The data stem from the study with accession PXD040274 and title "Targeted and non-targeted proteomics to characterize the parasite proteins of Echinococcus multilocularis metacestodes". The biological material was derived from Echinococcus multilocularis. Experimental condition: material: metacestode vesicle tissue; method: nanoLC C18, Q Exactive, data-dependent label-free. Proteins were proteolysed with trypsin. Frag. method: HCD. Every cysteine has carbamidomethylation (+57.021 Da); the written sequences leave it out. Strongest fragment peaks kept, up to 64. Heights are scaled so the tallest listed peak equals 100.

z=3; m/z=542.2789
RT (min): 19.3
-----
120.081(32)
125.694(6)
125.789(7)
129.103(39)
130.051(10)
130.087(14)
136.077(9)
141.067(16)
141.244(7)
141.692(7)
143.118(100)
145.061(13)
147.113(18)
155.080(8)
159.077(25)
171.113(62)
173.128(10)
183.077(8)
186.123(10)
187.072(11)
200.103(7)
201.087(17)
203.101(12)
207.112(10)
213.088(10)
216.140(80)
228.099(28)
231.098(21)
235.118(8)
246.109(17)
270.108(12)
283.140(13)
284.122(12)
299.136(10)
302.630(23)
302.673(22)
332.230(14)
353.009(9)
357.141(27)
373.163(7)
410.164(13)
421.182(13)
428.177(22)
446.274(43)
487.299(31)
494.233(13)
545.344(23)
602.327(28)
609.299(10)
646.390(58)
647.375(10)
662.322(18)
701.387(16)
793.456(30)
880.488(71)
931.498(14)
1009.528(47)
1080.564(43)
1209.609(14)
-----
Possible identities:
#1 VASGTEAESFTVNGKK (almost certain, 99%)
Modifications: none
Mass error: +2.7 ppm
Explained intensity: 61%
Observed mass: 1623.815 Da
Order not shown by the fragments: V1-A2, S3-T5, G14-K15
Peak labels:
147.113  y1
332.230  y3
446.274  y4
545.344  y5
646.390  y6
793.456  y7
880.488  y8
1009.528  y9
1080.564  y10
1209.609  y11
171.113  b2
129.103  y1-H2O
130.087  y1-NH3
143.118  a2
141.067  internal AS-H2O
145.061  internal SG
159.077  internal AS
183.077  internal EA-H2O
186.123  internal GK
201.087  internal EA
203.101  internal TE-CO
213.088  internal TE-H2O
228.099  internal SGT-H2O
231.098  internal TE
246.109  internal SGT
120.081  Imm-F
Likely co-fragmented peptide: APHDLQVGEGGGDTEVDSRPK, 4+, precursor 541.76. Ions: b4 421.182, y4 487.299, y5 602.327, b6 662.322